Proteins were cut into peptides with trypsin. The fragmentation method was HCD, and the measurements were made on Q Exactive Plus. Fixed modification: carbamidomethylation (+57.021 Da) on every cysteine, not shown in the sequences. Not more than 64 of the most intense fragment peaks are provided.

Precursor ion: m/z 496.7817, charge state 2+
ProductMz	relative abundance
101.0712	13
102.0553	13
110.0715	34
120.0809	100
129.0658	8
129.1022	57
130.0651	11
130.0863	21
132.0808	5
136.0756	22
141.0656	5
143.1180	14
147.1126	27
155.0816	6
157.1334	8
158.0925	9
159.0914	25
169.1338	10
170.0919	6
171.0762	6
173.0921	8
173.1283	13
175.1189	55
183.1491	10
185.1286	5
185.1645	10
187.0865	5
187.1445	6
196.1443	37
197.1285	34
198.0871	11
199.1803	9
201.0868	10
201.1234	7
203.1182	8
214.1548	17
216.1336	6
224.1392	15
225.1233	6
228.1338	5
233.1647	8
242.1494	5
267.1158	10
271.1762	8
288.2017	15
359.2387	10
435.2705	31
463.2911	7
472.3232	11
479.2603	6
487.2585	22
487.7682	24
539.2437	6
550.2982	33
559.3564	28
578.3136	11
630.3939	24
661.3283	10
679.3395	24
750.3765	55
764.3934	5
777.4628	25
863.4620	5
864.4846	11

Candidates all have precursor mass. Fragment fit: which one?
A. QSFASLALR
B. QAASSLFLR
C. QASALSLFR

Option A, QSFASLALR. Number of matched b and y ions: 8 for A, 4 for B and 3 for C.

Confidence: confident
Annotated peaks:
101.0712 a1
120.0809 imm. F
158.0925 y1-17
175.1189 y1
198.0871 b2-18
271.1762 y2-17
288.2017 y2
359.2387 y3
472.3232 y4
487.7682 p-18^2
559.3564 y5
630.3939 y6
777.4628 y7
864.4846 y8